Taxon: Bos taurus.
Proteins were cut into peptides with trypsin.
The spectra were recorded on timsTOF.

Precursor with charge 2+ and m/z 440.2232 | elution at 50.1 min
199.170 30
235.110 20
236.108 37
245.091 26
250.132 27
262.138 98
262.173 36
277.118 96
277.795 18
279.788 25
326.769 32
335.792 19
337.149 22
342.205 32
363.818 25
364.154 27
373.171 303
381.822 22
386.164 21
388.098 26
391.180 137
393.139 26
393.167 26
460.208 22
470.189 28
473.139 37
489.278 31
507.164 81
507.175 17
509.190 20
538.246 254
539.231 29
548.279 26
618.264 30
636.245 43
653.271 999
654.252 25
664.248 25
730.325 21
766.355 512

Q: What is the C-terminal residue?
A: K = lysine.

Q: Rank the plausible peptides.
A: LLDFEDK (0.99)

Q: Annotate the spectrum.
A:
262.138,y2
277.118,int. FE
342.205,b3
373.171,y3-18
391.180,y3
538.246,y4
636.245,y5-17
653.271,y5
766.355,y6

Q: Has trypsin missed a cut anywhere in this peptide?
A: No missed sites.

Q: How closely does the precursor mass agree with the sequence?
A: m/z calculated: 440.2266. Resulting error: -7.6 ppm.

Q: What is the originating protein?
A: Major vault protein (MVP, Q3SYU9), residues 126 to 132.